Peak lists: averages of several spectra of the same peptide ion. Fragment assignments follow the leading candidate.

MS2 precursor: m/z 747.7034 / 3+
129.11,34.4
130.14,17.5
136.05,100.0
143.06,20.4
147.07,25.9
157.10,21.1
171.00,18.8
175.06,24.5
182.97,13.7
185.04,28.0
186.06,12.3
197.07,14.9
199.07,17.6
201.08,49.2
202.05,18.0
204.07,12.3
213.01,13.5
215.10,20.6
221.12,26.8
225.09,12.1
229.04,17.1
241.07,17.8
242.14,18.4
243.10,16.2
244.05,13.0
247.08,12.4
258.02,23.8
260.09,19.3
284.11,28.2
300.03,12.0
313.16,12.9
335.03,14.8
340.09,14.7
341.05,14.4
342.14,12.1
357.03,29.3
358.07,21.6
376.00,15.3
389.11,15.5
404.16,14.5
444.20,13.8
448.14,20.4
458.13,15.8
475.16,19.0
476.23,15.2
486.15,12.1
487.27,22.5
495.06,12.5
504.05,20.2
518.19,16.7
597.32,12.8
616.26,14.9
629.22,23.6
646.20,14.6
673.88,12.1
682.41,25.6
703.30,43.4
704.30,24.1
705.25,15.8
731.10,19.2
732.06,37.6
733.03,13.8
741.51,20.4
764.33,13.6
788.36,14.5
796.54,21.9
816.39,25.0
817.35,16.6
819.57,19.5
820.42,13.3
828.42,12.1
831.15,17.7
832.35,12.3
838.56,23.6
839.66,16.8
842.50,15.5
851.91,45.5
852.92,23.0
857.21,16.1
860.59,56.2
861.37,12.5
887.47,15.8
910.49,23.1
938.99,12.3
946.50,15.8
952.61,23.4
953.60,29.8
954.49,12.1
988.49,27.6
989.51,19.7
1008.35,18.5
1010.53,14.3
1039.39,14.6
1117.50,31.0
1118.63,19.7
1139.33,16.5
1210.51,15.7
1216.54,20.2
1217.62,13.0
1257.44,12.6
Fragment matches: {"y1": 147.07, "y2": 260.09, "y3": 389.11, "y4": 518.19, "y6": 703.30, "y7": 816.39, "y8": 887.47, "y9": 988.49, "y10": 1117.50, "y11": 1216.54, "y12 2+": 682.41, "y13 2+": 732.06, "y14 2+": 796.54, "y15 2+": 860.59, "y16 2+": 910.49, "b2": 221.12, "b3": 335.03, "y1-H2O": 129.11, "y2-H2O": 242.14, "y15-H2O 2+": 851.91, "b9-NH3": 1008.35, "imm. Y": 136.05, "y6 13C": 704.30, "y7 13C": 817.35, "y9 13C": 989.51, "y10 13C": 1118.63, "y11 13C": 1217.62}
ID: YGNSVQ(deam)EVM(ox)VETALGKEELK (prob. 90%); YGN(deam)SVQEVM(ox)VETALGKEELK (prob. 10%)
The site of the modification is ambiguous.
Formula: C96H157N23O36S
Share of listed intensity explained: 37%
Cleavages seen: 17 of 19
Residues the ladder does not order: Y1-G2, G15-K16

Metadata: Sample: Zea mays. Precursors were fragmented using HCD. Fragment m/z values are accurate only to about 0.5.